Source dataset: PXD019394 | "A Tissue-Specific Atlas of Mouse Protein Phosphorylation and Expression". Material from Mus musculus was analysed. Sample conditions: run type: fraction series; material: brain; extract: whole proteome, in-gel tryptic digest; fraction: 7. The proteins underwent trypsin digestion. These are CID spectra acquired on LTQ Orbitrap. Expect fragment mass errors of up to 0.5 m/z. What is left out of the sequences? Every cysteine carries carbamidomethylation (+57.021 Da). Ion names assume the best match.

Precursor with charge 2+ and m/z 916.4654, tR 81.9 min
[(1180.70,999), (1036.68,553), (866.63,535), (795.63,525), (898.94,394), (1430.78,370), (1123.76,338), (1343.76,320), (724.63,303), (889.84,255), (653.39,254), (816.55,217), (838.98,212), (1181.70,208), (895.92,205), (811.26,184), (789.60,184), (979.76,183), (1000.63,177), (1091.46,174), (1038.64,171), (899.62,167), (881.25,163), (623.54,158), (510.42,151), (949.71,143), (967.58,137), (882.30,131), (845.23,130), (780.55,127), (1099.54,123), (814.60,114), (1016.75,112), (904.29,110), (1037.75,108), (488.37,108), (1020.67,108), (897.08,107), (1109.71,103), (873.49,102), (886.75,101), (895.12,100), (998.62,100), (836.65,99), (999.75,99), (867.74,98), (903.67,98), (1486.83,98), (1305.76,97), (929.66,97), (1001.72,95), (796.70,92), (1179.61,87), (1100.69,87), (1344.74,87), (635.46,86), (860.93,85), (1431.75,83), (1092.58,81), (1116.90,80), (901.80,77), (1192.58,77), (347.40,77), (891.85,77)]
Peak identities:
653.39 → y5
816.55 → y6
929.66 → y7
1000.63 → y8
1099.54 → y9
780.55 → y13++
903.67 → b10
1016.75 → b11
1179.61 → b12
635.46 → y5-H2O
814.60 → b9-H2O
998.62 → b11-H2O
1001.72 → y8 iso1
1100.69 → y9 iso1
Top candidate: GGTGVTLFVALYDYEAR
Estimated probability: 0.90
Formula: C84H126N20O26; Calculated monoisotopic mass: 1830.9152 Da; Precursor mass error: +0.6 ppm; Matched intensity: 16%; Bonds covered: 6 of 16; Protein match: Tyrosine-protein kinase Fyn (Fyn, P39688); Protein's organism: Mus musculus